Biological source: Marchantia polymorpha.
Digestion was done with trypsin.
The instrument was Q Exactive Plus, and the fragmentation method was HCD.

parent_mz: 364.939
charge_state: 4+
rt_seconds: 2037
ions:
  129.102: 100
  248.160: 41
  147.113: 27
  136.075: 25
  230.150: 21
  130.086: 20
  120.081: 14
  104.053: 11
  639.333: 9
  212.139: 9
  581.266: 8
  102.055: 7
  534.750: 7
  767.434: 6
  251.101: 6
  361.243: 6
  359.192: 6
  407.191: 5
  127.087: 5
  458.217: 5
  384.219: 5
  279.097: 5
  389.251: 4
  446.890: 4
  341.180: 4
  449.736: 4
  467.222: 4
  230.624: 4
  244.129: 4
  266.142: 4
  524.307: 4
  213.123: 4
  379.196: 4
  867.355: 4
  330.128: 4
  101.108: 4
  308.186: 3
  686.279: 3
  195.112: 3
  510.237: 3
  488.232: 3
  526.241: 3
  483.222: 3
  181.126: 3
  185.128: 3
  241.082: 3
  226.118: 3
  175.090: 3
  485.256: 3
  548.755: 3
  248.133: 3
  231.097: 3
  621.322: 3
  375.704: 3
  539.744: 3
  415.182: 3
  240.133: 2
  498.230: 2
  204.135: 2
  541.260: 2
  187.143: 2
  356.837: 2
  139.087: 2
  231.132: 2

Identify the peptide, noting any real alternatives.
TKEEAMKDYITK (confident)

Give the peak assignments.
- 101.108: imm(K)
- 102.055: imm(E)
- 104.053: imm(M)
- 129.102: y1-H2O
- 130.086: y1-NH3
- 136.075: imm(Y)
- 147.113: y1
- 181.126: y3^2
- 212.139: b2-H2O
- 213.123: b2-NH3
- 230.150: b2
- 231.132: y2-NH3
- 244.129: int. KD
- 248.160: y2
- 251.101: int. DY-CO
- 279.097: int. DY
- 330.128: int. EEA
- 341.180: b3-H2O
- 359.192: b3
- 361.243: y3
- 375.704: y6-NH3^2
- 384.219: y6^2
- 407.191: int. KDY
- 449.736: y7^2
- 458.217: b8-H2O^2
- 467.222: b8^2
- 485.256: y8^2
- 488.232: b4
- 524.307: y4
- 539.744: b9-H2O^2
- 541.260: b5-H2O
- 548.755: b9^2
- 621.322: y5-H2O
- 639.333: y5
- 767.434: y6

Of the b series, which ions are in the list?
b2, b3, b4, b8 and b9.

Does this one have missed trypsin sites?
2, C-terminal to K2 and K7.

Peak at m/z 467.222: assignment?
mz=467.222; ion=b8^2; description=the first 8 residues (TKEEAMKD), charge 2+